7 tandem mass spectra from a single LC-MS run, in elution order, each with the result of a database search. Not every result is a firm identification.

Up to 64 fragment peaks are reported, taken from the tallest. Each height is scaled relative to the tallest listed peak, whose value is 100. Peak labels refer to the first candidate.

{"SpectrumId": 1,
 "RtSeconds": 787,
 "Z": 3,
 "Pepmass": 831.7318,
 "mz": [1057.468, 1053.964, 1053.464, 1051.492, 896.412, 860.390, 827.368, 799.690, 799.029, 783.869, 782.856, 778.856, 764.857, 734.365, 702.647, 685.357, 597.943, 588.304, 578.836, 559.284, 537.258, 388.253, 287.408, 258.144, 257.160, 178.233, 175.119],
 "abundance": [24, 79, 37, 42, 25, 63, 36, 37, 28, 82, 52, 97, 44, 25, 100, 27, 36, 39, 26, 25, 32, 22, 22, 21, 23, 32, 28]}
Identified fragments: 388.253 [y3 +LQK], 860.390 [b8], 537.258 [b10++ +GR], 778.856 [b14++], 827.368 [b15++ +P], 1053.464 [b19++], 257.160 [y2-H2O], 258.144 [y2-NH3], 685.357 [y6-H2O], 1053.964 [b19++ 13C]
Call: RTQSSGQDGRPQEEPHAEDLQK, probability 0.60

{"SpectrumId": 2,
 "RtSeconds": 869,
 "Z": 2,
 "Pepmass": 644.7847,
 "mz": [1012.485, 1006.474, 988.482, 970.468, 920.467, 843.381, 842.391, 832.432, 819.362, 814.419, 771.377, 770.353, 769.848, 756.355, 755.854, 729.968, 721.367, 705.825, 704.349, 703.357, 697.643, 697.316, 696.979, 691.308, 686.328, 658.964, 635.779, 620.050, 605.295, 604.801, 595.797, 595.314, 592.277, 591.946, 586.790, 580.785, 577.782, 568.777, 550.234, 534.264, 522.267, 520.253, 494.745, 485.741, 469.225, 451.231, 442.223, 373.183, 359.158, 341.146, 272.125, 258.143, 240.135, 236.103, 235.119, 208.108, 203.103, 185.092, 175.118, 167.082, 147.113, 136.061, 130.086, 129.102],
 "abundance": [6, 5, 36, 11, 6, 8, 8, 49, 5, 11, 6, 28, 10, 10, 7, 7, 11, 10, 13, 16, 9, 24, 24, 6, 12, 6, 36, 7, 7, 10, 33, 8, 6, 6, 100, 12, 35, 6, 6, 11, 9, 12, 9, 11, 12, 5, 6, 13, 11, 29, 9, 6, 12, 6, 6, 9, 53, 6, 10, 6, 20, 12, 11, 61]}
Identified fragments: 203.103 [y2 +PS], 373.183 [b3 +ESR], 520.253 [b4 +F], 832.432 [b7 +PSK], 185.092 [y2-H2O], 272.125 [y3-H2O], 359.158 [y4-H3PO4], 686.328 [b6-H2O], 814.419 [b7-H2O], 451.231 [b8-H3PO4++], 988.482 [b9-H3PO4], 494.745 [b9-H3PO4++], 595.797 [p-H3PO4++], 635.779 [p-H2O++]
Call: ESRFPSKS[+79.9663]SPS, probability 0.70; alternatively ESRFPSKSS[+79.9663]PS, probability 0.25
Source protein: Sodium-driven chloride bicarbonate exchanger (Slc4a10, Q5DTL9)

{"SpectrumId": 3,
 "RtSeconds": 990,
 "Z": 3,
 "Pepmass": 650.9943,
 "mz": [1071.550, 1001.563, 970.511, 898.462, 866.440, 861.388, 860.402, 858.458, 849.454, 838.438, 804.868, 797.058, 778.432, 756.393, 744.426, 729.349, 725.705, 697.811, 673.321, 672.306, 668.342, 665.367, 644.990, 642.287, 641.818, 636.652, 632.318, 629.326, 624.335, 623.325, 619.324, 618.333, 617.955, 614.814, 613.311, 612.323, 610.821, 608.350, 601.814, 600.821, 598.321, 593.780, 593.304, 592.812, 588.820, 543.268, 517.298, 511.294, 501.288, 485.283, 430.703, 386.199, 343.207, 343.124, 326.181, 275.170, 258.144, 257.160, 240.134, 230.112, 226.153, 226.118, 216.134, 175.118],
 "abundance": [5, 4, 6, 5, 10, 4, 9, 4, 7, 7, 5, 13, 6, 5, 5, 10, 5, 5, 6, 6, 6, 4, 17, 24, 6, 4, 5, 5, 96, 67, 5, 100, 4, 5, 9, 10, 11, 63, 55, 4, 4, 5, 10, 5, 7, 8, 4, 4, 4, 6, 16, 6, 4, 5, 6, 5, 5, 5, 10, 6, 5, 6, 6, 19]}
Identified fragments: 175.118 [y1 +R], 343.207 [y3 +PA], 511.294 [y5 +PA], 608.350 [y6 +P], 543.268 [y10++], 593.780 [y11++ +T], 668.342 [b8], 866.440 [b10 +PT], 588.820 [b13++ +PGR], 672.306 [b14++ +S[+79.9663]], 804.868 [b17++ +PPA], 326.181 [y3-NH3], 593.304 [b7-H2O], 623.325 [b14-H3PO4++], 618.333 [p-H3PO4+++], 644.990 [p-H2O+++], 226.118 [APG internal], 240.134 [AAP internal]
Call: RAAPGTGGPTPGRS[+79.9663]PPAPAR, probability 0.90
Matched intensity: 45%
Bonds covered: 8 of 19
Source protein: OTU domain-containing protein 7A (Otud7a, Q8R554)
Order not fixed by the main ion series: R1-G8, P11-R13, P16-A17, P18-A19

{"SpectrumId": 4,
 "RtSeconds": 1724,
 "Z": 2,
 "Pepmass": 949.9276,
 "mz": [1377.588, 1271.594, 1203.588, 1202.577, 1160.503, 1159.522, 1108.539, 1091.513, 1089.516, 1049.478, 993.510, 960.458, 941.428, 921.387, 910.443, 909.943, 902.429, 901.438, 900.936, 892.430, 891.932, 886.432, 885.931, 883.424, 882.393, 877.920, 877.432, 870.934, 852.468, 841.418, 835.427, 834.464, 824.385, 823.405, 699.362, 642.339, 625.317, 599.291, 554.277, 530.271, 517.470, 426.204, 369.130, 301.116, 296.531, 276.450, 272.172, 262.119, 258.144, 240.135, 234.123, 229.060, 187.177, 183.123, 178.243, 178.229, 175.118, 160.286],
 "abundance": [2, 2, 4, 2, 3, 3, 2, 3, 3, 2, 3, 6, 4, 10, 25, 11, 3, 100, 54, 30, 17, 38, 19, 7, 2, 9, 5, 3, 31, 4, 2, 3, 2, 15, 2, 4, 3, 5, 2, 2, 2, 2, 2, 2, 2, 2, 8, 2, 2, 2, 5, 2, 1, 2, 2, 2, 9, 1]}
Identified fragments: 175.118 [y1 +R], 642.339 [y5], 699.362 [y6 +G], 960.458 [y9 +SSS], 1089.516 [y10 +E], 1202.577 [y11 +L], 530.271 [b5], 625.317 [y5-NH3], 1271.594 [y12-H3PO4], 426.204 [b4-NH3], 599.291 [b6-H3PO4], 841.418 [b8-H3PO4], 921.387 [b8-H2O], 1159.522 [b12-H3PO4], 900.936 [p-H3PO4++], 941.428 [p-NH3++], 901.438 [p-H3PO4++ 13C]
Call: RASQSS[+79.9663]LESSSGPPC[+57.0215]IR, probability 0.85
Matched intensity: 43%
Bonds covered: 7 of 16
Source protein: Regulating synaptic membrane exocytosis protein 1 (Rims1, Q99NE5)
Order not fixed by the main ion series: R1-S5, P13-I16

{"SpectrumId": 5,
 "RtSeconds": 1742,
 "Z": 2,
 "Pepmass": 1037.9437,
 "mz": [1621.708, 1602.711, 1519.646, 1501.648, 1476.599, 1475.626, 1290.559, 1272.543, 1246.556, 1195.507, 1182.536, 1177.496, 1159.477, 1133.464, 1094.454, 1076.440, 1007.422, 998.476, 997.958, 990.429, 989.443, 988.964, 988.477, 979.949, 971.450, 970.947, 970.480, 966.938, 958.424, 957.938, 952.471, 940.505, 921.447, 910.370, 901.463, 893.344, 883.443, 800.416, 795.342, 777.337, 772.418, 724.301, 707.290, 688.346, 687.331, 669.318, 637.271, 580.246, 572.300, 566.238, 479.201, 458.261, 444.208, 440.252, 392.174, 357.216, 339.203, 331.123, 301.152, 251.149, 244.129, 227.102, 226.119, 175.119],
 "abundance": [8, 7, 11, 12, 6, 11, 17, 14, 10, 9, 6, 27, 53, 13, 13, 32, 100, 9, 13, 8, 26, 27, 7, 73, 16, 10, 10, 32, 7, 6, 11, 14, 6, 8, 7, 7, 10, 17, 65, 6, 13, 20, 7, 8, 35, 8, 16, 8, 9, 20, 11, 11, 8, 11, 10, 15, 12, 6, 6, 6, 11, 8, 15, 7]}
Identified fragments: 175.119 [y1 +R], 392.174 [y3 +C[+57.0215]G], 479.201 [y4 +S], 566.238 [y5 +S], 637.271 [y6 +A], 724.301 [y7 +S], 795.342 [y8 +A], 910.370 [y9 +D], 1007.422 [y10 +P], 244.129 [b2 +KD], 357.216 [b3 +L], 458.261 [b4 +T], 572.300 [b6 +GG], 687.331 [b7 +D], 800.416 [b8 +L], 901.463 [b9 +T], 777.337 [y8-H2O], 893.344 [y9-NH3], 1076.440 [y11-H3PO4], 1177.496 [y12-H3PO4], 1519.646 [y16-H3PO4], 226.119 [b2-H2O], 227.102 [b2-NH3], 339.203 [b3-H2O], 440.252 [b4-H2O], 669.318 [b7-H2O], 883.443 [b9-H2O], 970.480 [b10-H3PO4], 772.418 [a8], 988.964 [p-H3PO4++], 331.123 [TGGD internal]
Call: KDLTGGDLTS[+79.9663]PDASASSC[+57.0215]GR, probability 0.95
Matched intensity: 55%
Bonds covered: 16 of 19
Source protein: Neurabin-1 (Ppp1r9a, H3BJD6)
Order not fixed by the main ion series: K1-D2, C18-G19

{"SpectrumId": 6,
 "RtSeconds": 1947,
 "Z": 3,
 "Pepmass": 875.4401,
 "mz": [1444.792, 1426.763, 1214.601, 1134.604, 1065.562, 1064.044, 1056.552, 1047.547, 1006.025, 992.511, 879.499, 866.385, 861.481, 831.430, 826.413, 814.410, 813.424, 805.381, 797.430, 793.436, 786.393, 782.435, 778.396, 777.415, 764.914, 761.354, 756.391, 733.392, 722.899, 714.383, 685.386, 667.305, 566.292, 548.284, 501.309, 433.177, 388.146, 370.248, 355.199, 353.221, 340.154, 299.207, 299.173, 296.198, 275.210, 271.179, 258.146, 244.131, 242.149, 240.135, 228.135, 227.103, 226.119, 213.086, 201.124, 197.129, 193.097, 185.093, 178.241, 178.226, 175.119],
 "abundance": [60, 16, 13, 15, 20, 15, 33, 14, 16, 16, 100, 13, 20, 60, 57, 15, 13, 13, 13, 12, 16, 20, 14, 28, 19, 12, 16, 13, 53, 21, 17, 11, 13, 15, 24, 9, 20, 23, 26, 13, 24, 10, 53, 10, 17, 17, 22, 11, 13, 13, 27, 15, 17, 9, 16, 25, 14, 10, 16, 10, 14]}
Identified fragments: 275.210 [y2 +KK], 501.309 [y4 +PE], 685.386 [y6 +PS], 879.499 [y8 +PP], 1444.792 [y13], 722.899 [y13++], 242.149 [b3 +AAV], 299.173 [b4 +G], 861.481 [y8-H2O], 1426.763 [y13-H2O], 714.383 [y13-NH3++], 764.914 [y14-NH3++], 271.179 [a4], 228.135 [AVG internal], 355.199 [KEP internal]
Call: AAVGVT[+79.9663]GNDITTPPNKEPPPSPEKK, probability 0.50; alternatively AAVGVTGNDITT[+79.9663]PPNKEPPPSPEKK, probability 0.30; alternatively AAVGVTGNDIT[+79.9663]TPPNKEPPPSPEKK, probability 0.10
Source protein: Microtubule-associated protein 4 (Map4, P27546)

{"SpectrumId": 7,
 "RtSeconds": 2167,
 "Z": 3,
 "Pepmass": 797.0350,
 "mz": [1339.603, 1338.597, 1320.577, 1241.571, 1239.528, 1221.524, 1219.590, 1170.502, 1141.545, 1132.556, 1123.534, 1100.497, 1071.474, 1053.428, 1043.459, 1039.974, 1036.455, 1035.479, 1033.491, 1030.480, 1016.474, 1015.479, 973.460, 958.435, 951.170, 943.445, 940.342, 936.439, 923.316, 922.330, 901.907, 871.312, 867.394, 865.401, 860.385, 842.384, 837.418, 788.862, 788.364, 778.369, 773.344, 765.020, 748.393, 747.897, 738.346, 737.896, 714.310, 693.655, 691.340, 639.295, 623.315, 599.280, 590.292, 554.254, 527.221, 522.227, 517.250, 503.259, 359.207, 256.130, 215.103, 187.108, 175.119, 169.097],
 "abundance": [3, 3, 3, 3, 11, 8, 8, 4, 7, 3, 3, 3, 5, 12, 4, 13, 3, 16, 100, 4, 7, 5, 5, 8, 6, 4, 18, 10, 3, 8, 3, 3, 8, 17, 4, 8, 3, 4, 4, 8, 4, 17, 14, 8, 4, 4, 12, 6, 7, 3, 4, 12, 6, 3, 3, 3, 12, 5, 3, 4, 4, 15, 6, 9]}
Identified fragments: 175.119 [y1 +R], 359.207 [y3 +PS], 503.259 [y5 +GS], 590.292 [y6 +S], 691.340 [y7 +T], 778.369 [y8 +S], 865.401 [y9 +S], 936.439 [y10 +A], 1033.491 [y11 +P], 517.250 [y11++], 1132.556 [y12 +V], 1219.590 [y13 +S], 871.312 [b7], 1170.502 [b10 +SIV], 1015.479 [y11-H2O], 1016.474 [y11-NH3], 1071.474 [y21-NH3++], 773.344 [b7-H3PO4], 860.385 [b8-H3PO4], 940.342 [b8-H2O], 973.460 [b9-H3PO4], 1053.428 [b9-H2O], 527.221 [b9-H2O++], 1239.528 [b11-H2O], 1338.597 [b12-H2O], 169.097 [PA internal], 187.108 [VS internal], 256.130 [PAS internal], 1339.603 [b12-H2O 13C]
Call: ETRTS[+79.9663]SESIVSVPASSTSGSPSR, probability 0.35; alternatively ETRTSS[+79.9663]ESIVSVPASSTSGSPSR, probability 0.25; alternatively ETRT[+79.9663]SSESIVSVPASSTSGSPSR, probability 0.20; alternatively ET[+79.9663]RTSSESIVSVPASSTSGSPSR, probability 0.15
Source protein: Actin-binding LIM protein 2 (Ablim2, Q8BL65)

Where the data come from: Sampled organism(s): Mus musculus. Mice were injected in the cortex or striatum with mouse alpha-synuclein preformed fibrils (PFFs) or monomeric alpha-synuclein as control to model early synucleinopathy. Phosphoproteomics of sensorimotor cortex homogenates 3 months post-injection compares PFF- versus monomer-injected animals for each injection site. Peptides were produced with trypsin as the protease. The spectra come from Orbitrap Fusion Lumos, and fragmentation was by HCD.